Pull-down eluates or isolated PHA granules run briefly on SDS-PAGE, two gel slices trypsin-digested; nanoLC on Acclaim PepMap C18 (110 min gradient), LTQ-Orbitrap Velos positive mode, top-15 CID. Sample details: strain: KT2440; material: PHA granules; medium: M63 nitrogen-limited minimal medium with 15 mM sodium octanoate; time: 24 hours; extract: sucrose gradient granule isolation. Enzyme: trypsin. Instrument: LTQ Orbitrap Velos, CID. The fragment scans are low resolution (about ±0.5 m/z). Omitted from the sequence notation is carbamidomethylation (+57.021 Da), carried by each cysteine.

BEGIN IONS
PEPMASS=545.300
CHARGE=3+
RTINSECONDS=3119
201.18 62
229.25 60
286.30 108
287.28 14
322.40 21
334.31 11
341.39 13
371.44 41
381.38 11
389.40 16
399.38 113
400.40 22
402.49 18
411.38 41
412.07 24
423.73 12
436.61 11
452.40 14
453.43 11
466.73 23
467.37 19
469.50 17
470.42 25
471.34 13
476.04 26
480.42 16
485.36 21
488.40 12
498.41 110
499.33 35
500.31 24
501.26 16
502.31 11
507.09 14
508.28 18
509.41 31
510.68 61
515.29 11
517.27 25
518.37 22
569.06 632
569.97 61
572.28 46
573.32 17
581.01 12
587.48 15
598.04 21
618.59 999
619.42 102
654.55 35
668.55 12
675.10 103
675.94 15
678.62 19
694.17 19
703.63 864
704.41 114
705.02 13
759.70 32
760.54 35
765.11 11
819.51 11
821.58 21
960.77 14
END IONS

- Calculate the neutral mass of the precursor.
  1632.878 Da, i.e. (m/z − 1.00728) × 3.

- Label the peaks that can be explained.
  821.58 y(7) | 411.38 y(7)++ | 476.04 y(8)++ +E | 569.06 y(10)++ +AD | 618.59 y(11)++ +V | 675.10 y(12)++ +L | 703.63 y(13)++ +G | 229.25 b(2) +DL | 286.30 b(3) +G | 399.38 b(4) +L | 498.41 b(5) +V | 201.18 a(2) | 470.42 a(5) | 400.40 b(4) M+1 | 499.33 b(5) M+1

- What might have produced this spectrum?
  DLGLVADEPHSLLVR (secure)

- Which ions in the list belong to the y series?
  y7, y8, y10, y11, y12 and y13.

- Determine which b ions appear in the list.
  b2, b3, b4 and b5.

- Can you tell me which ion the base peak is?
  The m/z 618.59 peak is y(11)++, meaning the last 11 residues (VADEPHSLLVR), charge 2+.